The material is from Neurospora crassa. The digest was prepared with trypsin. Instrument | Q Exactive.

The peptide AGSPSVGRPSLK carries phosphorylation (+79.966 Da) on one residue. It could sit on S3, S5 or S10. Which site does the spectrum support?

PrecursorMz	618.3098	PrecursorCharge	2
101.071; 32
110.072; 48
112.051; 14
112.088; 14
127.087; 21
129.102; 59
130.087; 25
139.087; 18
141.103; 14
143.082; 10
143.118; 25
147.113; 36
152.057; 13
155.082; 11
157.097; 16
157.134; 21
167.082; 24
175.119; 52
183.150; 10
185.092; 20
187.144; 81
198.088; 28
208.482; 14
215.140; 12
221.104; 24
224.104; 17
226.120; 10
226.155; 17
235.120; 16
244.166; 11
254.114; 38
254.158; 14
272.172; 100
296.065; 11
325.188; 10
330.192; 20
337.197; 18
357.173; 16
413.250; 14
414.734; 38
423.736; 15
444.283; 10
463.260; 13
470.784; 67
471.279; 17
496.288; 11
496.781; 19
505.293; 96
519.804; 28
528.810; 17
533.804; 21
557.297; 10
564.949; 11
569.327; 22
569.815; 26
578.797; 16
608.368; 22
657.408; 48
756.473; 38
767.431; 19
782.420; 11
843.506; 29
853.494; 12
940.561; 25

The observation of y9++ at 470.784, y8 at 843.506 and y9 at 940.561 is consistent with S3 and inconsistent with S5. Localization to S3 is in line with y9++ at 470.784, y6 at 657.408 and y7 at 756.473; localization to S10 is not. Result: site S3, AGS[+79.9663]PSVGRPSLK.

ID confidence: high
Explained peaks: 147.11 -> y1, 444.28 -> y4, 657.41 -> y6, 756.47 -> y7, 843.51 -> y8, 940.56 -> y9, 470.78 -> y9++, 296.07 -> b3, 129.10 -> y1-H2O, 130.09 -> y1-NH3, 413.25 -> y8-H2O++, 505.29 -> y10-H3PO4++, 533.80 -> y11-H3PO4++, 198.09 -> b3-H3PO4, 101.07 -> a2, 569.33 -> p-H3PO4++, 112.09 -> imm(R-NH3)